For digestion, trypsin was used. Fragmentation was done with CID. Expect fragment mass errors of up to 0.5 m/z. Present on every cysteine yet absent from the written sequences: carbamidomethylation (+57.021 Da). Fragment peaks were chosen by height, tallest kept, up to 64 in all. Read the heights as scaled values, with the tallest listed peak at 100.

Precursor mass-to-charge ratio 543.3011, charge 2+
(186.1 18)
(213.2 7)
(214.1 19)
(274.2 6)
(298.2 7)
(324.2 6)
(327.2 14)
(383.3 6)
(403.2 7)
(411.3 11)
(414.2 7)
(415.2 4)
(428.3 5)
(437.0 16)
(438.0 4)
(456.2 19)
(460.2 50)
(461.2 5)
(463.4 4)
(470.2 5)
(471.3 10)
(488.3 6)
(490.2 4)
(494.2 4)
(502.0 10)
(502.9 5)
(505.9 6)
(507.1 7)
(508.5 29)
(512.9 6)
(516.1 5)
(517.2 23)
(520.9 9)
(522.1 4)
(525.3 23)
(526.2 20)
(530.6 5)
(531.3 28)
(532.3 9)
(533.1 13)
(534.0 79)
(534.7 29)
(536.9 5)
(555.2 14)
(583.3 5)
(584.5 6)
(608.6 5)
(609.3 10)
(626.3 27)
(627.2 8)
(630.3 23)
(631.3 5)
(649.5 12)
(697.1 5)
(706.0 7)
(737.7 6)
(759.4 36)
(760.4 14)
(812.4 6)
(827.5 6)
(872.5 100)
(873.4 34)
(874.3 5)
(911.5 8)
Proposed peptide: NVLEVAGEVR (confidence 99%)
Formula: C46H80N14O16
Error: -0.0 ppm
Backbone bonds with an ion: 8 of 9
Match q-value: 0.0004
Neutral mass: 1084.588 Da
Order not fixed by the main ion series: N1-V2
Marked peaks: a2 at 186.1; b2 at 214.1; y2 at 274.2; b3 at 327.2; y3 at 403.2; y8^2 at 437.0; b4 at 456.2; y4 at 460.2; y4 M+1 at 461.2; y5 at 531.3; y5 M+1 at 532.3; precursor-H2O^2 at 534.0; b5 at 555.2; b6-NH3 at 609.3; b6 at 626.3; b6 M+1 at 627.2; y6 at 630.3; y6 M+1 at 631.3; y7 at 759.4; y7 M+1 at 760.4; b8 at 812.4; y8 at 872.5; y8 M+1 at 873.4; b9 at 911.5